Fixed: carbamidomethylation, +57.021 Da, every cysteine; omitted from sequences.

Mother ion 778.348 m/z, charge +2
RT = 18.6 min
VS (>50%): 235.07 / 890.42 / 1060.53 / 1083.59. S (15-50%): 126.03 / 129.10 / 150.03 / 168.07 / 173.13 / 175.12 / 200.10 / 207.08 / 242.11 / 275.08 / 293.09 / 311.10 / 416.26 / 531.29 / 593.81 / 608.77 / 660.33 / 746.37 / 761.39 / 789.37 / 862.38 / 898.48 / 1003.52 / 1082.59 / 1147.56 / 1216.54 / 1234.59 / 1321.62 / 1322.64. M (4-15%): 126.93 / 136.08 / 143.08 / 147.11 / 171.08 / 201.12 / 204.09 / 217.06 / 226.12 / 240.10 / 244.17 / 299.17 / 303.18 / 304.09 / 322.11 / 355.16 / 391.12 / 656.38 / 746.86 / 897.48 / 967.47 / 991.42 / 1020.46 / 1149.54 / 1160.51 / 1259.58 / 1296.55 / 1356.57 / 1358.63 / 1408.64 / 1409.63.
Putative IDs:
* M[+15.9949]SSSSGLTEEDLQR, probability 99%
Monoisotopic mass: 1554.6832 Da; Matched intensity: 42%; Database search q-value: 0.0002; Protein: Peripheral plasma membrane protein CASK (Cask, A0A2B4RFT3); Protein positions: 45-58; Organism: Stylophora pistillata
Peak assignments:
175.12  y1
303.18  y2
416.26  y3
531.29  y4
660.33  y5
789.37  y6
890.42  y7
1003.52  y8
1060.53  y9
1147.56  y10
1234.59  y11
1321.62  y12
1408.64  y13
235.07  b2
322.11  b3
171.08  b2-CH4SO
217.06  b2-H2O
304.09  b3-H2O
391.12  b4-H2O
207.08  a2

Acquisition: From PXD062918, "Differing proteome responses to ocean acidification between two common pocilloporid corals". Taxon: Stylophora pistillata. Experimental condition: material: whole body tissue; treatment: seawater pCO2 ~940 ppm; time: 62 days; medium: seawater at 28 C; method: Q Exactive HF, label-free. Protease: trypsin. The fragments were produced by HCD.